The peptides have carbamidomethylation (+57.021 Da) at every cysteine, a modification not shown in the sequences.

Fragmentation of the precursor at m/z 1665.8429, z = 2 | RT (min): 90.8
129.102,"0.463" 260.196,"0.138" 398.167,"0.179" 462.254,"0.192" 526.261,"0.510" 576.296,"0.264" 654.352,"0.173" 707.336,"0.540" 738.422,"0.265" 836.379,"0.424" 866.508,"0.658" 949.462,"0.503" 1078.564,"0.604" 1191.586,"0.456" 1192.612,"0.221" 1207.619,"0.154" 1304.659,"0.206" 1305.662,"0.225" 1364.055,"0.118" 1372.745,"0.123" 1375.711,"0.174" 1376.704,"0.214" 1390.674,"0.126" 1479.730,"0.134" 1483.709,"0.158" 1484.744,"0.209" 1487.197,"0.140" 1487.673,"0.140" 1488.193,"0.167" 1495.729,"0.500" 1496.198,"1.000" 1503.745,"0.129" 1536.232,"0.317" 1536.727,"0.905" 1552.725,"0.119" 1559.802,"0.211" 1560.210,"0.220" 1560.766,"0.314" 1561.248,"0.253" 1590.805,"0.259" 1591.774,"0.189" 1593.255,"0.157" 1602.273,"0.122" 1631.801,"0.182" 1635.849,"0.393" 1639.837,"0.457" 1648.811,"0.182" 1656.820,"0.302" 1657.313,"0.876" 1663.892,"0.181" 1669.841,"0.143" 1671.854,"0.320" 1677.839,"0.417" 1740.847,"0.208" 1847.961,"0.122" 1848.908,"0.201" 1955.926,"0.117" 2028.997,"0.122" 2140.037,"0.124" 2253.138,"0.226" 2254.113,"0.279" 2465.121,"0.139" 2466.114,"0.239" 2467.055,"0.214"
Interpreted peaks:
y_2 +LK	260.20
y_4 +SD	462.25
y_5 +N	576.30
y_6 +M	707.34
y_7 +E	836.38
y_8 +L	949.46
y_10 +LE	1191.59
y_11 +L	1304.66
y_12 +A	1375.71
y_13 +Q	1503.75
y_14 +S	1590.81
y_17 +SGI	1847.96
y_27(2+)	1495.73
b_7	738.42
b_8 +K	866.51
b_11 +PDE	1207.62
b_16	1740.85
b_21	2253.14
b_28(2+)	1536.23
y_1-18	129.10
y_27-17(2+)	1487.20
prec-18(2+)	1656.82
prec-17(2+)	1657.31
internal PNGE	398.17
internal PNGEK	526.26
y_11+i	1305.66
y_12+i	1376.70
b_28(2+)+i	1536.73
Ranking:
1. IVKPNGEKPDEFESGISQALLELEMNSDLK - firm, 99%
PTMs: none; Molecular formula: C145H236N36O51S; Calculated mass: 3329.6701 Da; Share of listed intensity explained: 53%; Neutral mass: 3329.671 Da; Stretches of unproven order: I1-K3, P4-E7, P9-E11, F12-E13, S14-I16, S27-D28, L29-K30

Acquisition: Organism: Homo sapiens. Conditions of this sample: extract: whole proteome; method: triplex SILAC (light/medium/heavy), basic reversed-phase fractionation, Q Exactive; silac mix: light lenalidomide 1 uM, medium lenalidomide 10 uM, heavy DMSO; fraction: 10. Protein cleavage by trypsin. Method used for fragmentation: HCD.